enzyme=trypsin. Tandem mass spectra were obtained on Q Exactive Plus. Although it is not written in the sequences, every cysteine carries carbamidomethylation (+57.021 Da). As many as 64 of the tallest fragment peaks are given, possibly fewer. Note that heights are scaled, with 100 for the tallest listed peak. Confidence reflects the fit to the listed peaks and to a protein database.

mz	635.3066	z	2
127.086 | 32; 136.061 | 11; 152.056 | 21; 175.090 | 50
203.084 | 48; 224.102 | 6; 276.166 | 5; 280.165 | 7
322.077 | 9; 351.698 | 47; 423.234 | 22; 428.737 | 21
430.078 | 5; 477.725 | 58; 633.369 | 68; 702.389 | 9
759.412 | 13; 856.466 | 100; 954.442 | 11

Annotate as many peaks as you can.
276.166 [y2 +TR]; 423.234 [y3 +F]; 633.369 [y5 +PL]; 954.442 [y8 +PGS[Phospho]]; 477.725 [y8 2+]; 203.084 [b2 +AM]; 702.389 [y6-H3PO4]; 351.698 [y6-H3PO4 2+]; 759.412 [y7-H3PO4]; 856.466 [y8-H3PO4]; 428.737 [y8-H3PO4 2+]; 175.090 [a2]; 322.077 [PGS[Phospho] internal]

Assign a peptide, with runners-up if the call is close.
AMLPGS[Phospho]PLFTR
Confidence: high, 99%

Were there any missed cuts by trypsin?
None.

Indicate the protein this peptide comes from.
RelA-associated inhibitor (PPP1R13L, Q8WUF5), residues 390 to 400.

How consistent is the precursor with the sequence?
The m/z should be 635.3067 in theory, so the error is -0.2 ppm.

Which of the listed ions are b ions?
b2.